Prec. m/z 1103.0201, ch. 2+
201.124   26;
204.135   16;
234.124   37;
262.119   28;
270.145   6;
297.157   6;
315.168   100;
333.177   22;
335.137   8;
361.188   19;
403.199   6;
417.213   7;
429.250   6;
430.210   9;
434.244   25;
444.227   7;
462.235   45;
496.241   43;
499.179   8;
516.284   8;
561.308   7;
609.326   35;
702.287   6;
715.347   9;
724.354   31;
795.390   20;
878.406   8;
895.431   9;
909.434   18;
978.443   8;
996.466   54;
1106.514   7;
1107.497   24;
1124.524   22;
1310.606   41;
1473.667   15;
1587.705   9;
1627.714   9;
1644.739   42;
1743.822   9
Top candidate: SINFVGNYWQSNADLYEK(cam) - 0.65; or SINFVGNYWQSNADLYE(cam)K - 0.10
Observed mass: 2204.026 Da
Matched peaks (first sequence): {"y1+ +K(cam)": 204.14, "y2+ +E": 333.18, "y3+ +Y": 496.24, "y4+ +L": 609.33, "y5+ +D": 724.35, "y6+ +A": 795.39, "y7+ +N": 909.43, "y8+ +S": 996.47, "y9+ +Q": 1124.52, "y10+ +W": 1310.61, "y11+ +Y": 1473.67, "y12+ +N": 1587.71, "y13+ +G": 1644.74, "b2+ +SI": 201.12, "b3+ +N": 315.17, "b4+ +F": 462.24, "b5+ +V": 561.31, "b8+ +GNY": 895.43, "y9-H2O+": 1106.51, "y9-NH3+": 1107.50, "y13-NH3+": 1627.71, "b3-H2O+": 297.16, "b4-H2O+": 444.23, "b7-NH3+": 715.35, "b8-NH3+": 878.41, "a4+": 434.24, "NF-CO internal": 234.12, "NF internal": 262.12, "GNY internal": 335.14, "NFV internal": 361.19}

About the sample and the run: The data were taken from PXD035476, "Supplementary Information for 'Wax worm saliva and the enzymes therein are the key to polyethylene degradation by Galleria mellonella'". The sample material stems from Galleria mellonella. Sample conditions: material: saliva; time: larva; medium: beeswax. The digestion used trypsin. Measurements were performed with Q Exactive HF as the instrument.